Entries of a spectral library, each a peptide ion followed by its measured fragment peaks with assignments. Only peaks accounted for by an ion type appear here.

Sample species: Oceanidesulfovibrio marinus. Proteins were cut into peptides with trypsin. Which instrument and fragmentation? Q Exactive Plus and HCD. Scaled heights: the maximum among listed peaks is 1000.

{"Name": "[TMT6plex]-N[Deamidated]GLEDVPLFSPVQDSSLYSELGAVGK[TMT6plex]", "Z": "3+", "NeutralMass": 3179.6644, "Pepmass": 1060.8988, "productMz": [120.081,169.134,183.149,197.128,211.144,230.170,325.187,345.197,376.275,412.219,433.297,440.213,445.244,527.246,532.365,603.402,614.278,644.349,660.424,759.372,773.508,858.441,902.551,989.583,1068.577,1152.646,1215.646,1265.732,1284.668,1302.678,1498.798], "RelativeIntensity": [66,91,33,121,48,94,112,130,219,36,1000,129,32,93,354,189,36,43,545,281,192,694,73,177,156,154,234,31,66,217,41], "label": ["Imm-F","internal-VP-CO","internal-PL-CO","internal-VP","internal-PL","tag ion","internal-PVQ","b1","y1","internal-SPVQ","y2","internal-PVQD","internal-PLFS","internal-PVQDS","y3","y4","internal-PVQDSS","b4","y5","b5","y6","b6","y7","y8","b8","y9","b9","y10","b10-H2O","b10","b12"]}
Match confidence: 99%

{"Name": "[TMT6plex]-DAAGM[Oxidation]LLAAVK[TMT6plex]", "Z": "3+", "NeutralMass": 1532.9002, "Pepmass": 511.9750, "productMz": [104.053,230.170,376.275,475.344,544.292,546.381,617.418,627.328,691.328,730.502,740.413,776.416,804.412], "RelativeIntensity": [100,385,911,649,495,694,968,121,1000,108,104,84,672], "label": ["Imm-M","tag ion","y1","y2","b4","y3","y4","b5-CH4SO","b5","y5","b6-CH4SO","a6","b6"]}
Match confidence: 99%

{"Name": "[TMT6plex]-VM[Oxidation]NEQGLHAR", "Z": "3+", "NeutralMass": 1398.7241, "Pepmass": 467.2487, "productMz": [101.071,102.055,110.071,175.119,192.111,226.082,230.170,244.092,246.156,248.653,277.163,301.243,329.238,332.678,383.214,396.709,412.275,445.915,476.273,496.298,526.318,553.320,590.316,655.360,664.351,681.378,719.359,904.439], "RelativeIntensity": [188,443,232,402,388,94,94,91,325,78,136,194,456,201,558,108,129,228,404,166,189,1000,442,151,168,331,170,86], "label": ["Imm-Q","Imm-E","Imm-H","y1","y3 2+","internal-NE-H2O","tag ion","internal-NE","y2","y4 2+","y5 2+","a1","b1","y6-NH3 2+","y3","y7-H2O 2+","b2-CH4SO","p-CH4SO 3+","b2","y4","b3-CH4SO","y5","b3","b4-CH4SO","y6-NH3","y6","b4","b6"]}
Match confidence: 99%

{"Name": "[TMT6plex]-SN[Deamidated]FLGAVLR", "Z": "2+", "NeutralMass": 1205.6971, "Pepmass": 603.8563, "productMz": [120.081,158.092,175.119,230.170,271.176,317.202,432.228,579.298,594.856,692.379,749.403,775.483,792.440,820.439,919.509,1032.594], "RelativeIntensity": [284,155,1000,573,216,108,443,112,121,84,181,320,84,382,289,126], "label": ["Imm-F","y1-NH3","y1","tag ion","y2-NH3","b1","b2","b3","p-H2O 2+","b4","b5","y7","a6","b6","b7","b8"]}
Match confidence: 99%